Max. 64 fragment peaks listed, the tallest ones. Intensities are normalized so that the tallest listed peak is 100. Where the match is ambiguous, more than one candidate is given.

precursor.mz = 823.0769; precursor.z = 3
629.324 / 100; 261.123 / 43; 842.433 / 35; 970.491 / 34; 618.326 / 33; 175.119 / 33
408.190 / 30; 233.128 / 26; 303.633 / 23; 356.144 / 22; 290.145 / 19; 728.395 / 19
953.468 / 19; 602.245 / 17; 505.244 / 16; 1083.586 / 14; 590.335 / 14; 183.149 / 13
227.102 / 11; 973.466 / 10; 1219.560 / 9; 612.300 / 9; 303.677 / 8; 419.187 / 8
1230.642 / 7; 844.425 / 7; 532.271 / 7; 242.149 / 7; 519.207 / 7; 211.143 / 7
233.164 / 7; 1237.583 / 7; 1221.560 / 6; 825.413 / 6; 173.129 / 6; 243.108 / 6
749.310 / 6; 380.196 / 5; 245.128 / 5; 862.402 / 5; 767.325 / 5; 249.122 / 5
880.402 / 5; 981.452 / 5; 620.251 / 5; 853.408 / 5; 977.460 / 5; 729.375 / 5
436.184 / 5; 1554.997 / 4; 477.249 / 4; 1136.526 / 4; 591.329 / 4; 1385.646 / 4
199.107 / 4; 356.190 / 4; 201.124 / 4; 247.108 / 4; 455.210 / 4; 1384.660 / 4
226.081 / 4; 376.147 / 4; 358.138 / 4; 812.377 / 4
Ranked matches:
1. PYFPIPEEYTFIQNVPLEDR: 0.99
Modifications: none; Chemical formula: C117H167N25O34; Calculated mass: 2466.2107 Da; Precursor error: -0.8 ppm; Matched intensity: 81%; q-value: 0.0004; Source protein: Heterogeneous nuclear ribonucleoprotein U (HNRNPU, Q00839); Protein positions: 465-484; Precursor neutral mass: 2466.209 Da; Order not shown by the fragments: P1-Y2, P6-E7
Explained peaks: 175.119 y1; 290.145 y2; 419.187 y3; 532.271 y4; 629.324 y5; 728.395 y6; 842.433 y7; 970.491 y8; 1083.586 y9; 1230.642 y10; 261.123 b2; 408.190 b3; 505.244 b4; 618.326 b5; 844.425 b7; 973.466 b8; 1136.526 b9; 1237.583 b10; 612.300 y5-NH3; 356.190 y6-NH3²⁺; 825.413 y7-NH3; 953.468 y8-NH3; 1219.560 b10-H2O; 233.128 a2; 380.196 a3; 477.249 a4; 590.335 a5; 183.149 int. PI-CO; 199.107 int. PE-CO; 211.143 int. PI; 227.102 int. PE; 242.149 int. IQ; 243.108 int. QN; 245.128 int. FP; 249.122 int. TF; 356.144 int. PEE; 455.210 int. PLED; 519.207 int. PEEY; 620.251 int. PEEYT; 767.325 int. PEEYTF

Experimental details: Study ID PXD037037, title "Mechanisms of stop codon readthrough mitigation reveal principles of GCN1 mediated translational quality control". Species in the dataset: Caenorhabditis elegans and Homo sapiens. Peptides were generated by digestion with trypsin. Fragmentation was carried out by HCD, with Q Exactive HF as the instrument.